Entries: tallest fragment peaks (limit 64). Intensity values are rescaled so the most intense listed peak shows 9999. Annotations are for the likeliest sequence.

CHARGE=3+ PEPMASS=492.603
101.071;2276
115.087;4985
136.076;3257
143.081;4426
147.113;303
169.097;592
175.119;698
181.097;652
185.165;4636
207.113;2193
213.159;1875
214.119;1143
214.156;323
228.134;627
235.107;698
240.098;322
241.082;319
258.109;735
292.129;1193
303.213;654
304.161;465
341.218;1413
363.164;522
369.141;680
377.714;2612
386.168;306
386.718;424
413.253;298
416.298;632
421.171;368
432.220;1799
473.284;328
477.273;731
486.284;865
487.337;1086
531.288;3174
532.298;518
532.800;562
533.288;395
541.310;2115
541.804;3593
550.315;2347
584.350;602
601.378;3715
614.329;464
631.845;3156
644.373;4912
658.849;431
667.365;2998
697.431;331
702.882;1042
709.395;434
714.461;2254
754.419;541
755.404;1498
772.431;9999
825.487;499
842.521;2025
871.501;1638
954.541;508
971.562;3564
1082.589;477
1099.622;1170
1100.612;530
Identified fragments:
147.113,y1+
303.213,y2+
416.298,y3+
487.337,y4+
601.378,y5+
714.461,y6+
842.521,y7+
971.562,y8+
486.284,y8++
1099.622,y9+
550.315,y9++
631.845,y10++
667.365,y11++
702.882,y12++
143.081,b2+
214.119,b3+
584.350,y5-NH3+
697.431,y6-NH3+
825.487,y7-NH3+
413.253,y7-NH3++
954.541,y8-NH3+
1082.589,y9-NH3+
541.310,y9-H2O++
541.804,y9-NH3++
658.849,y11-NH3++
115.087,a2+
207.113,internal-AY-CO
228.134,internal-IN
235.107,internal-AY
240.098,internal-QE-H2O
258.109,internal-QE
292.129,internal-YQ
363.164,internal-AYQ
386.168,internal-QEQ
421.171,internal-YQE
101.071,imm(Q)
136.076,imm(Y)
Peptide candidates:
* AAAYQEQINAIRK	0.99
Elemental formula: C64H106N20O20
Calculated monoisotopic mass: 1474.7892 Da
Matched intensity: 58%
Bond coverage: 12 of 12
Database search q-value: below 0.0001
Protein's organism: Akkermansia muciniphila
Residues the ladder does not order: none
Probable co-eluting peptide: IVQLVQER (2+), giving y1+ 175.119, b2+ 213.159, y2+ 304.161, b3+ 341.218, y3+ 432.220, y4+ 531.288, y5+ 644.373, y6+ 772.431, y7+ 871.501

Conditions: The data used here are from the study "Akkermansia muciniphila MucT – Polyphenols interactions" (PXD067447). This one is from Akkermansia muciniphila ATCC BAA-835. Sample details: strain: MucT (ATCC BAA-835); material: cells; medium: basal medium; treatment: vehicle control; time: 21 h. Digestion enzyme: trypsin. The peptide ions were fragmented by HCD; the mass spectrometer was Orbitrap Exploris 480.